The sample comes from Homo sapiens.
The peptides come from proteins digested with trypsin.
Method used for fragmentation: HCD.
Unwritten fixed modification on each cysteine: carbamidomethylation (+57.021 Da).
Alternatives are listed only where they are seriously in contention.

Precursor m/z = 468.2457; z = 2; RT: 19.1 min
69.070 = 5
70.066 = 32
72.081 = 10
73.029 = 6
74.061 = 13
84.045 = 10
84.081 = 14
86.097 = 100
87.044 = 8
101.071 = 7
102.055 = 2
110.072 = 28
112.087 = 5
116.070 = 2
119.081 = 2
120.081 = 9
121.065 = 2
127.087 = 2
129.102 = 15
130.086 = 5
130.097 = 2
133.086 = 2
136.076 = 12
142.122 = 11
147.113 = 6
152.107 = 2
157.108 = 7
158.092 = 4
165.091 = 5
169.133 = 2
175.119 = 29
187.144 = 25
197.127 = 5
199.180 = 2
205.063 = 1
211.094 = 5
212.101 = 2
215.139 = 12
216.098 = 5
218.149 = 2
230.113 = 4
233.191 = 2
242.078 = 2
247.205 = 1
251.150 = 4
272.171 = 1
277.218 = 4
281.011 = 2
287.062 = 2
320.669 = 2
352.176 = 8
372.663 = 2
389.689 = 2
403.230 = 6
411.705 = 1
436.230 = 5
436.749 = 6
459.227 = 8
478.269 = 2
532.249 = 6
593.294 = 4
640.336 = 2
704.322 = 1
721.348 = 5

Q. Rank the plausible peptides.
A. ITQDLM[+15.9949]AK
Assignment confidence: near certain, 99%
Not ruled out: nothing close

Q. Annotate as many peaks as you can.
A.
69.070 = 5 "n/a"
70.066 = 32 "n/a"
72.081 = 10 "n/a"
73.029 = 6 "n/a"
74.061 = 13 "Imm-T"
84.045 = 10 "Imm-Q-17"
84.081 = 14 "Imm-K-17"
86.097 = 100 "Imm-L/I"
87.044 = 8 "n/a"
101.071 = 7 "Imm-Q"
102.055 = 2 "n/a"
110.072 = 28 "n/a"
112.087 = 5 "n/a"
116.070 = 2 "n/a"
119.081 = 2 "n/a"
120.081 = 9 "n/a"
121.065 = 2 "n/a"
127.087 = 2 "n/a"
129.102 = 15 "y1-18"
130.086 = 5 "y1-17"
130.097 = 2 "n/a"
133.086 = 2 "n/a"
136.076 = 12 "n/a"
142.122 = 11 "n/a"
147.113 = 6 "y1"
152.107 = 2 "n/a"
157.108 = 7 "n/a"
158.092 = 4 "n/a"
165.091 = 5 "n/a"
169.133 = 2 "n/a"
175.119 = 29 "n/a"
187.144 = 25 "a2"
197.127 = 5 "b2-18"
199.180 = 2 "n/a"
205.063 = 1 "n/a"
211.094 = 5 "n/a"
212.101 = 2 "n/a"
215.139 = 12 "b2"
216.098 = 5 "n/a"
218.149 = 2 "y2"
230.113 = 4 "n/a"
233.191 = 2 "n/a"
242.078 = 2 "n/a"
247.205 = 1 "n/a"
251.150 = 4 "n/a"
272.171 = 1 "n/a"
277.218 = 4 "n/a"
281.011 = 2 "n/a"
287.062 = 2 "n/a"
320.669 = 2 "n/a"
352.176 = 8 "y6-18^2+"
372.663 = 2 "n/a"
389.689 = 2 "n/a"
403.230 = 6 "n/a"
411.705 = 1 "y7^2+"
436.230 = 5 "n/a"
436.749 = 6 "n/a"
459.227 = 8 "n/a"
478.269 = 2 "y4"
532.249 = 6 "n/a"
593.294 = 4 "y5"
640.336 = 2 "n/a"
704.322 = 1 "y6-17"
721.348 = 5 "y6"